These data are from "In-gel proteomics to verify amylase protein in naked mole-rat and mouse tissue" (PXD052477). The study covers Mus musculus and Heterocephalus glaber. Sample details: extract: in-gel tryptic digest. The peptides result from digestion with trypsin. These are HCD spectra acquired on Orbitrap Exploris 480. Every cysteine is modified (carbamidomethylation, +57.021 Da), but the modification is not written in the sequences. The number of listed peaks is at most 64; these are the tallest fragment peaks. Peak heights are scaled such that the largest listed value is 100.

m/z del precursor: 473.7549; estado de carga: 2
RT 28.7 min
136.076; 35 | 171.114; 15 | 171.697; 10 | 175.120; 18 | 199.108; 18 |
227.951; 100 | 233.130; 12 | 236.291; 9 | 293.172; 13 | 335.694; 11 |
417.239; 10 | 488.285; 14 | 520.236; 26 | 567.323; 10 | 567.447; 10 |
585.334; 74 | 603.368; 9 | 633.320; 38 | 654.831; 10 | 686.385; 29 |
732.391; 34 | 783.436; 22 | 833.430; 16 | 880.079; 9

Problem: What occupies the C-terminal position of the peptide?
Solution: Arginine, written R.

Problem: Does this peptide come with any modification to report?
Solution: No modification to report.

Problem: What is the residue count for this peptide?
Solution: Residues: 8.

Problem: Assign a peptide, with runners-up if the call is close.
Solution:
1. YPTPALER	almost certain, 99%

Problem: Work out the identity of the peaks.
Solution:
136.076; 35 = imm Y | 171.114; 15 = int(PT-CO) | 171.697; 10 = ? | 175.120; 18 = y1+ | 199.108; 18 = int(PT) |
227.951; 100 = ? | 233.130; 12 = a2+ | 236.291; 9 = ? | 293.172; 13 = y5++ | 335.694; 11 = ? |
417.239; 10 = y3+ | 488.285; 14 = y4+ | 520.236; 26 = ? | 567.323; 10 = y5-H2O+ | 567.447; 10 = ? |
585.334; 74 = y5+ | 603.368; 9 = ? | 633.320; 38 = ? | 654.831; 10 = ? | 686.385; 29 = y6+ |
732.391; 34 = ? | 783.436; 22 = y7+ | 833.430; 16 = ? | 880.079; 9 = ?

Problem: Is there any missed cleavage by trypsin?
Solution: It has none.